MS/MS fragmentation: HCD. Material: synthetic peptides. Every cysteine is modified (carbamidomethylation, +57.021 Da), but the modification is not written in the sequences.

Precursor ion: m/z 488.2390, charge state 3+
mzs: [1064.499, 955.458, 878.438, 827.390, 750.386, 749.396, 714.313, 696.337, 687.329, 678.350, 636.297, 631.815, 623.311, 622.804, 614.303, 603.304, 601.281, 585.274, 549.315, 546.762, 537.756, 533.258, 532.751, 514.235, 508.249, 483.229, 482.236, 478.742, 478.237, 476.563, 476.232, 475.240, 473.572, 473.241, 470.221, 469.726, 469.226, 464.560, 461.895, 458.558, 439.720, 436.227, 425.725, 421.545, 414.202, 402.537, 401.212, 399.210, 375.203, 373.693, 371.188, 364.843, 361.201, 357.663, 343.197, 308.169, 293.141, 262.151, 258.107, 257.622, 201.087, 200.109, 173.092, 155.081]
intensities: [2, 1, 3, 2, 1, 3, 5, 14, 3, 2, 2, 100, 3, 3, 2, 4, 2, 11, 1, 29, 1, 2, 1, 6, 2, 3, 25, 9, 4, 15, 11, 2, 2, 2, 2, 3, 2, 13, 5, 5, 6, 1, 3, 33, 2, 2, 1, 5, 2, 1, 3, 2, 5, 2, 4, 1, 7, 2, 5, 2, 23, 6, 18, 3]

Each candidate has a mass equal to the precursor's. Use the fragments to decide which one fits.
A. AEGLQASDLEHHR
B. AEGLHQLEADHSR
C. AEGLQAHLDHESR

Answer: B

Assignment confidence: very strong, 99%
Assigned peaks: 173.09 -> a2; 200.11 -> y3 2+; 201.09 -> b2; 257.62 -> y4 2+; 258.11 -> b3; 262.15 -> y2; 293.14 -> y5 2+; 308.17 -> int(GLH); 343.20 -> a4; 357.66 -> y6 2+; 371.19 -> b4; 375.20 -> b7 2+; 399.21 -> y3; 402.54 -> y10 3+; 414.20 -> y7 2+; 421.55 -> y11 3+; 436.23 -> int(GLHQ); 439.72 -> b8 2+; 464.56 -> y12 3+; 469.23 -> y8-H2O 2+; 469.73 -> y8-NH3 2+; 475.24 -> b9 2+; 478.24 -> y8 2+; 482.24 -> precursor-H2O 3+; 508.25 -> b5; 514.24 -> y4; 532.75 -> b10 2+; 537.76 -> y9-H2O 2+; 546.76 -> y9 2+; 585.27 -> y5; 601.28 -> b11 2+; 603.30 -> y10 2+; 622.80 -> y11-H2O 2+; 623.31 -> y11-NH3 2+; 631.82 -> y11 2+; 687.33 -> y12-H2O 2+; 696.34 -> y12 2+; 714.31 -> y6; 749.40 -> b7; 827.39 -> y7; 878.44 -> b8; 955.46 -> y8; 1064.50 -> b10